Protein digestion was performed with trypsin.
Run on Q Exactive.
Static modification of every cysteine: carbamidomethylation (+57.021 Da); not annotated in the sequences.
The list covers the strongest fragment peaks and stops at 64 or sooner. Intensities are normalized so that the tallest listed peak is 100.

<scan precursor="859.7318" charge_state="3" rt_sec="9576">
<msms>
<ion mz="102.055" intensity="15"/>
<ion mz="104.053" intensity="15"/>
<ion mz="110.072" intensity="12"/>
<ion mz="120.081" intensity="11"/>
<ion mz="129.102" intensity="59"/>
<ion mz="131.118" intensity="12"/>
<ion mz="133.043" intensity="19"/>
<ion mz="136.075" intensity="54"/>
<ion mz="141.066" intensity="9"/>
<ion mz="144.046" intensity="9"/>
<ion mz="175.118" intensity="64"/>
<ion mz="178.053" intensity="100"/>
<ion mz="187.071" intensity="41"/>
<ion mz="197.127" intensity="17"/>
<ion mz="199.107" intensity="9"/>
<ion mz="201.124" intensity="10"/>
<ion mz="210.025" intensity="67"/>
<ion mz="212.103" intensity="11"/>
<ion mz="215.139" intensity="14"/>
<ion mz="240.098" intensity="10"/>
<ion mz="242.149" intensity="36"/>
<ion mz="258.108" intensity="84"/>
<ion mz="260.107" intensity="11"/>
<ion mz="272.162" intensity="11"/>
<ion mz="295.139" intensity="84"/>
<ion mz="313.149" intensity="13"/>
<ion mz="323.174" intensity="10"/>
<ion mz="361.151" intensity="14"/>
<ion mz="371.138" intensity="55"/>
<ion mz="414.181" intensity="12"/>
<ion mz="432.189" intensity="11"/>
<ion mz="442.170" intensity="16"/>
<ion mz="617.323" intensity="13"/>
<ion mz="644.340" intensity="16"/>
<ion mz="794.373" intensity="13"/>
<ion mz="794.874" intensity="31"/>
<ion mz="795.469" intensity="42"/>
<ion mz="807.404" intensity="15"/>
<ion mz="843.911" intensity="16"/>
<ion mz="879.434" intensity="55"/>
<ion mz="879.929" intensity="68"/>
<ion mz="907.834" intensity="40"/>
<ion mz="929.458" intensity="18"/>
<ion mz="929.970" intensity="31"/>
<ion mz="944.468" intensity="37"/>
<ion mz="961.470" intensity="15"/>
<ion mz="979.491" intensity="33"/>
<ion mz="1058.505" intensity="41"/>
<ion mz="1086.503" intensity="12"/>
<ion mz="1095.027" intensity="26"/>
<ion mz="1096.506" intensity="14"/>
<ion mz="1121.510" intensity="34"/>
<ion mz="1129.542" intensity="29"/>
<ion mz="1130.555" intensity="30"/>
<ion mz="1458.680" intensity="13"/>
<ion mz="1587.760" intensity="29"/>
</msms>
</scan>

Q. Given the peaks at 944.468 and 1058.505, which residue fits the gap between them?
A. The spacing comes out at 114.037. That corresponds to asparagine (N), residue mass 114.043.

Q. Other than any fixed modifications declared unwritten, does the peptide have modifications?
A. No reportable modification.

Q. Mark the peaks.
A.
a1 102.055
immonium M 104.053
immonium H 110.072
immonium C(cam) 133.043
immonium Y 136.075
y1 175.118
b2 187.071
internal TV 201.124
b3-H2O 240.098
internal QI 242.149
b3 258.108
internal GAM 260.107
internal TVA 272.162
internal CTV 361.151
b4-H2O 371.138
internal ACTV 432.189
b5-H2O 442.170
y5 644.340
y13++ 794.373
y6 807.404
y14++ 843.911
y15++ 879.434
y15++ isotope 879.929
y7 944.468
y17++ 979.491
y8 1058.505
y19-NH3++ 1086.503
y19++ 1095.027
y9 1129.542
y9 isotope 1130.555
y12 1458.680
y13 1587.760

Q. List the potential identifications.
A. EGAMACTVAVEESIANHYNNQIR
Conf.: almost certain, 99%